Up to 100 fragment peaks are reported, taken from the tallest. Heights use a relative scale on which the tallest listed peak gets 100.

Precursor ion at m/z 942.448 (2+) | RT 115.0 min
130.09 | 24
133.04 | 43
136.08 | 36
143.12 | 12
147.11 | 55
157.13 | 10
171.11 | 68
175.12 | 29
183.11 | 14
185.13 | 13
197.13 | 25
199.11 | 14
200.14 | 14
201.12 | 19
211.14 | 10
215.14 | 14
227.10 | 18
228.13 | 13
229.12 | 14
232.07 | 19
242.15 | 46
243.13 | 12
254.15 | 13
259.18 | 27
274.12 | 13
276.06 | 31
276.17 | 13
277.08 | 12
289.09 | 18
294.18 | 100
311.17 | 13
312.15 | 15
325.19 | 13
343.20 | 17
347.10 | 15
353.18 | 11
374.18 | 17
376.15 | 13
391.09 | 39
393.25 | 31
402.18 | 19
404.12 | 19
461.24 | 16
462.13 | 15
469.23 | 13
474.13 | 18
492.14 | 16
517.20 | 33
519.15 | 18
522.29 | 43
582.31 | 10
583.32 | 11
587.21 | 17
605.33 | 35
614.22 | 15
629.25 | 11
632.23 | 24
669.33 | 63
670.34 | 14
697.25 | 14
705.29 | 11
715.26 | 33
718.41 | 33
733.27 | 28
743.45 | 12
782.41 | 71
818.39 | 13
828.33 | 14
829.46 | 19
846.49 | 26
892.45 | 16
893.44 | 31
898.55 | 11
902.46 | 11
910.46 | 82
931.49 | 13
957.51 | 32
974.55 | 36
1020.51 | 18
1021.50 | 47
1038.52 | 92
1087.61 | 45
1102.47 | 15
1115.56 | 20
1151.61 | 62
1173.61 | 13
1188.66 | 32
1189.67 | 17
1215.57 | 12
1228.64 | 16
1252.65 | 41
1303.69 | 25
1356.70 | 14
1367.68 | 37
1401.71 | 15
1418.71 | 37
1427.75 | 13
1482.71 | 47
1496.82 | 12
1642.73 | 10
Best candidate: LGAC[Carbamidomethyl]N[Deamidated]DTLQQLM[Oxidation]EVFK
How sure: 99%
Share of listed intensity explained: 70%; Cleavages seen: 14 of 15; Residues the ladder does not order: L1-G2
Fragment annotation:
y2+	294.18
y8+	1038.52
y7+	910.46
y6+	782.41
b2+	171.11
y5+	669.33
y9+	1151.61
y1+	147.11
y8-NH3+	1021.50
y12+	1482.71
b3+	242.15
y9-CH4SO+	1087.61
imm(C(cam))	133.04
y4+	522.29
y10+	1252.65
internal-C[Carbamidomethyl]N[Deamidated]D	391.09
y11+	1367.68
y12-CH4SO+	1418.71
y5-CH4SO+	605.33
b7-H2O+	715.26
b5+	517.20
y6-CH4SO+	718.41
y10-CH4SO+	1188.66
y3+	393.25
y7-NH3+	893.44
internal-C[Carbamidomethyl]N[Deamidated]	276.06
b7+	733.27
internal-TL-H2O	197.13
y11-CH4SO+	1303.69
y1-NH3+	130.09
b6+	632.23
internal-GAC[Carbamidomethyl]N[Deamidated]	404.12
internal-EV-CO	201.12
b4+	402.18
internal-AC[Carbamidomethyl]	232.07
internal-GAC[Carbamidomethyl]	289.09
y8-H2O+	1020.51
a4+	374.18
internal-TLQ	343.20
y7-H2O+	892.45
internal-C[Carbamidomethyl]N[Deamidated]DT	492.14
b10+	1102.47
internal-AC[Carbamidomethyl]N[Deamidated]	347.10
b6-H2O+	614.22
internal-AC[Carbamidomethyl]N[Deamidated]D	462.13
internal-EV	229.12
internal-TL	215.14
internal-M[Oxidation]EV	376.15
internal-TLQ-H2O	325.19
y2-H2O+	276.17
internal-M[Oxidation]E	277.08
a2+	143.12
b11+	1215.57
y13+	1642.73

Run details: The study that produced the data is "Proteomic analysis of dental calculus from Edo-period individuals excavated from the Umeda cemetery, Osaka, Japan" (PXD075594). The sample analysed here came from Homo sapiens. Digestion protease: trypsin. These are HCD spectra acquired on Q Exactive Plus.